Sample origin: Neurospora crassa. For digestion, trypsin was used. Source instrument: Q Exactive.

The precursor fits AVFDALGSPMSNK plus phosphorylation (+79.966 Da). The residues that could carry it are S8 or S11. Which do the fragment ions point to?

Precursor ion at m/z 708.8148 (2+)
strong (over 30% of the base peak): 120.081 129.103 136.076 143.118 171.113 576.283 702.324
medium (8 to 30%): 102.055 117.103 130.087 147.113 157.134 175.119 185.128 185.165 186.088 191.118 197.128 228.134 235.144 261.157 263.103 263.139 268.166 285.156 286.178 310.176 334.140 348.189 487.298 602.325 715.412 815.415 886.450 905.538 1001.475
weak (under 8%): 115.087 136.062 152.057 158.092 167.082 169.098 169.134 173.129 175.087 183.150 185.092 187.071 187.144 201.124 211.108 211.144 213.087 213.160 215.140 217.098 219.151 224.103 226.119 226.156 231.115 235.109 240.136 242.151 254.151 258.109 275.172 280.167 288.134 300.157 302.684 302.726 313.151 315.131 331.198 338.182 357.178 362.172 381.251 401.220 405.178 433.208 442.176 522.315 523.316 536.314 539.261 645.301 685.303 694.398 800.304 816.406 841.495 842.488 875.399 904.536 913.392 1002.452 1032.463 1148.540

The peptide is AVFDALGS(ph)PMSNK; the site is S8. Modification at S8 explains y3 at 348.189 and y5 at 576.283; modification at S11 does not.

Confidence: 99%
Assigned peaks: 120.081 imm. F, 143.118 a2, 702.324 y7-H3PO4, 171.113 b2, 129.103 y1-H2O, 576.283 y5, 334.140 int(FDA), 147.113 y1, 348.189 y3, 130.087 y1-NH3, 815.415 y8-H3PO4, 261.157 y2, 886.450 y9-H3PO4, 1001.475 y10-H3PO4, 1148.540 y11-H3PO4, 645.301 y6-H3PO4, 362.172 int(VFD), 300.157 int(DAL), 433.208 b4, 800.304 y7, 242.151 int(ALG), 357.178 int(DALG), 913.392 y8